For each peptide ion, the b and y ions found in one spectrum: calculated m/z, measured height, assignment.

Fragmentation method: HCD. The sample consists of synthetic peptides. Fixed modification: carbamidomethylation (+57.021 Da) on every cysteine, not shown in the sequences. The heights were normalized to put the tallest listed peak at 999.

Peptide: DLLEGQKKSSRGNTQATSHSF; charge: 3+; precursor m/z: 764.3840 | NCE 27
m/z 229.118 I 666 [b2]
m/z 253.118 I 333 [y2]
m/z 754.366 I 333 [y14^2+]
m/z 910.954 I 666 [y17^2+]
m/z 951.487 I 999 [b18^2+]
m/z 975.475 I 666 [y18^2+]
m/z 1020.017 I 666 [b19^2+]

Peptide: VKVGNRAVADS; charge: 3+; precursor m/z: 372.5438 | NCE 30
m/z 106.050 I 999 [y1]
m/z 221.077 I 200 [y2]
m/z 228.171 I 320 [b2]
m/z 327.239 I 140 [b3]
m/z 327.706 I 30 [b6^2+]
m/z 363.224 I 280 [b7^2+]
m/z 412.759 I 200 [b8^2+]
m/z 448.277 I 70 [b9^2+]
m/z 505.791 I 90 [b10^2+]
m/z 725.442 I 110 [b7]
m/z 789.385 I 10 [y8]

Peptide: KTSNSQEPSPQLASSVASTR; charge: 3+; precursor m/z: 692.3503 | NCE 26
m/z 363.199 I 86 [y3]
m/z 434.236 I 285 [y4]
m/z 446.248 I 57 [y9^2+]
m/z 528.751 I 57 [b10^2+]
m/z 533.304 I 314 [y5]
m/z 558.804 I 999 [y11^2+]
m/z 592.781 I 228 [b11^2+]
m/z 620.336 I 542 [y6]
m/z 646.315 I 114 [b6]
m/z 649.323 I 371 [b12^2+]
m/z 650.846 I 200 [y13^2+]
m/z 684.841 I 285 [b13^2+]
m/z 707.368 I 999 [y7]
m/z 715.368 I 29 [y14^2+]
m/z 728.357 I 86 [b14^2+]
m/z 775.358 I 371 [b7]
m/z 778.405 I 771 [y8]
m/z 779.397 I 257 [y15^2+]
m/z 821.408 I 57 [b16^2+]
m/z 891.489 I 400 [y9]
m/z 959.443 I 742 [b9]
m/z 1019.548 I 57 [y10]
m/z 1116.601 I 114 [y11]
m/z 1184.554 I 114 [b11]